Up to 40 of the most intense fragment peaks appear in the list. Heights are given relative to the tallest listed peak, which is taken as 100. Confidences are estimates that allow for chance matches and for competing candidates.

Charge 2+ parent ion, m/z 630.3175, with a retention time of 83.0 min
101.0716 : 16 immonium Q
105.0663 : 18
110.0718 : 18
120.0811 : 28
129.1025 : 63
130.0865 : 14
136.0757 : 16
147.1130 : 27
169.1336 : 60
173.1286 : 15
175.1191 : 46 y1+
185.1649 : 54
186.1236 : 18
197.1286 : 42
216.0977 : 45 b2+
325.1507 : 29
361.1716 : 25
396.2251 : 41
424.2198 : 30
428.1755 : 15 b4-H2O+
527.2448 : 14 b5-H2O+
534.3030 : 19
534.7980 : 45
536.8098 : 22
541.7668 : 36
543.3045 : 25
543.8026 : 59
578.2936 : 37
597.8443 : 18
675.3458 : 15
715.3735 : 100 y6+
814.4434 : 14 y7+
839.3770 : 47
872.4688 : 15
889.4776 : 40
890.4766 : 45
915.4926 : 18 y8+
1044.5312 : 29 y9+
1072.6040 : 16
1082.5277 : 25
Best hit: SQETVPDQLSR, probability 99%
Formula: C51H86N16O21; Precursor error: +4.0 ppm; Bond coverage: 5 of 10; Residues whose order the peaks leave open: S1-Q2, P6-S10

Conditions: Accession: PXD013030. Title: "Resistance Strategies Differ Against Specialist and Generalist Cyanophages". Sample details: organism: Synechococcus; treatment: cyanophage infection. The protease used was trypsin. The fragmentation method was HCD, and the measurements were made on Q Exactive.